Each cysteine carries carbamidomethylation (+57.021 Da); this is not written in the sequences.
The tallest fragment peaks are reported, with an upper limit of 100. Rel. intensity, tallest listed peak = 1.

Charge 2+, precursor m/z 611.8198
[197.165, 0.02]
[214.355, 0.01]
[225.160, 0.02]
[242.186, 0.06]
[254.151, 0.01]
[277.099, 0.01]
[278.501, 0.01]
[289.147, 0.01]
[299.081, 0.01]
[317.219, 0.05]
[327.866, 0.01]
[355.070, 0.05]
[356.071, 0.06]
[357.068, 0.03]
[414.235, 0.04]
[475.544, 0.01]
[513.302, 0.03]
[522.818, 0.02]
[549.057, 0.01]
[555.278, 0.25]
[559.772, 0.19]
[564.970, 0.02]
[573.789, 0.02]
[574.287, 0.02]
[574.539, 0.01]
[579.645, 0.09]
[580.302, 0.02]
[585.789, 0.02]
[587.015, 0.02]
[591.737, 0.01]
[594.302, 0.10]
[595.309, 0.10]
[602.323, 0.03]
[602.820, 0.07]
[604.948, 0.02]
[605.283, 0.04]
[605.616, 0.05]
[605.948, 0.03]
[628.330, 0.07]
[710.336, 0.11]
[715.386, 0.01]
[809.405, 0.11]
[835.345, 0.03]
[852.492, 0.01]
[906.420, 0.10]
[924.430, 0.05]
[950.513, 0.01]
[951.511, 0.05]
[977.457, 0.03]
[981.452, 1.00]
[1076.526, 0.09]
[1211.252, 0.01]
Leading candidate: LKGDVDYDAVK (prob. 99%)
Formula: C54H87N13O19
Calculated monoisotopic mass: 1221.6241 Da
Explained intensity: 64%
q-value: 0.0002
Protein match: Bifunctional protein FolD (folD, Q99V34)
Position in protein: 239-249
Observed mass: 1221.625 Da
Residues whose order the peaks leave open: Y7-D8
Fragment ions: 225.160 (b2-NH3), 242.186 (b2), 317.219 (y3), 414.235 (b4), 513.302 (b5), 555.278 (y10(2+)), 595.309 (y5), 628.330 (b6), 710.336 (y6), 809.405 (y7), 906.420 (b8), 924.430 (y8), 977.457 (b9), 981.452 (y9), 1076.526 (b10)

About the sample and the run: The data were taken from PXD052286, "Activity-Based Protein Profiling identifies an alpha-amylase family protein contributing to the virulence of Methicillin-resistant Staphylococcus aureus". The sample comes from Staphylococcus aureus. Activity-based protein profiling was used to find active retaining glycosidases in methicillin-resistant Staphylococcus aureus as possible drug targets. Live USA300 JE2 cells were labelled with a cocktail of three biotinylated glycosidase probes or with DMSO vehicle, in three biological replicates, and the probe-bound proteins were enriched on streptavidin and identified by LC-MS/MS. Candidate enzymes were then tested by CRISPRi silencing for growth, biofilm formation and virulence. Conditions of this sample: strain: USA300 JE2; material: cells; medium: tryptic soy agar with 100 mM MgCl2; time: 24 h growth; extract: streptavidin enrichment of probe-labelled proteins. The digestion used trypsin. The mass spectrometer used was LTQ Orbitrap, with CID as the fragmentation method.